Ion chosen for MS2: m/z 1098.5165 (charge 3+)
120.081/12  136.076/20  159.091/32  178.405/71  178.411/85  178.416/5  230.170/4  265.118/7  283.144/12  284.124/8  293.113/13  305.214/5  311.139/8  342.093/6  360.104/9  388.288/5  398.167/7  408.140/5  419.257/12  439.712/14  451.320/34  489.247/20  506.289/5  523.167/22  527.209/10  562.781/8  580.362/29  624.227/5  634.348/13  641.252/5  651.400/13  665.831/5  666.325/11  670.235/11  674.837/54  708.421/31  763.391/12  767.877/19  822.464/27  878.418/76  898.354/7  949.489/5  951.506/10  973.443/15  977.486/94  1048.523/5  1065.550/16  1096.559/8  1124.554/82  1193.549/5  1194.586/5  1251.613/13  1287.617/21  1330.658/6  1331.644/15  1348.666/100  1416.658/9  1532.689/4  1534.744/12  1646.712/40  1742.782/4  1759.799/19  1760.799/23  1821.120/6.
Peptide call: [TMTpro]-NSQEDVFYEDDIWPGENENGAEK[TMTpro]
Certainty: confident
Chemical formula: C131[13C]14H211N31[15N]4O52
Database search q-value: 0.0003
Taxon: Homo sapiens
Residues the ladder does not order: none
Peak assignments:
- 120.08: imm. F
- 136.08: imm. Y
- 159.09: imm. W
- 265.12: int YE-CO
- 283.14: int FY-CO
- 284.12: int PGE
- 293.11: int YE
- 305.21: cleaved tag
- 311.14: int FY
- 342.09: int EDD-H2O
- 360.10: int EDD
- 398.17: int PGEN
- 408.14: int YED
- 419.26: b1
- 451.32: y1
- 506.29: b2
- 523.17: int YEDD
- 527.21: int PGENE
- 580.36: y2
- 634.35: b3
- 641.25: int PGENEN
- 651.40: y3
- 665.83: y10-H2O²⁺
- 666.33: y10-NH3²⁺
- 674.84: y10²⁺
- 708.42: y4
- 763.39: b4
- 767.88: y11²⁺
- 822.46: y5
- 878.42: b5
- 949.49: a6
- 951.51: y6
- 977.49: b6
- 1048.52: y7-NH3
- 1065.55: y7
- 1096.56: a7
- 1124.55: b7
- 1194.59: y8
- 1251.61: y9
- 1287.62: b8
- 1330.66: y10-H2O
- 1331.64: y10-NH3
- 1348.67: y10
- 1416.66: b9
- 1534.74: y11
- 1646.71: b11
- 1742.78: b12-NH3
- 1759.80: b12
- 1760.80: b12 M+1

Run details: Derived from Homo sapiens. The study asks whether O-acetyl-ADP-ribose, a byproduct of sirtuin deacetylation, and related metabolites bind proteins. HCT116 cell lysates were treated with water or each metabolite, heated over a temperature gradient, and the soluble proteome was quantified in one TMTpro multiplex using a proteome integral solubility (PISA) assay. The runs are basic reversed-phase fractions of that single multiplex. Experimental condition: strain: HCT116; material: cell lysate; extract: soluble fraction after 48-58 °C heat gradient; multiplexed treatments: water control, O-acetyl-ADP-ribose, ADP-ribose, nicotinamide, NAD, AMP (1 mM each). The enzyme used for digestion was trypsin. Setup: Orbitrap Fusion Lumos, HCD.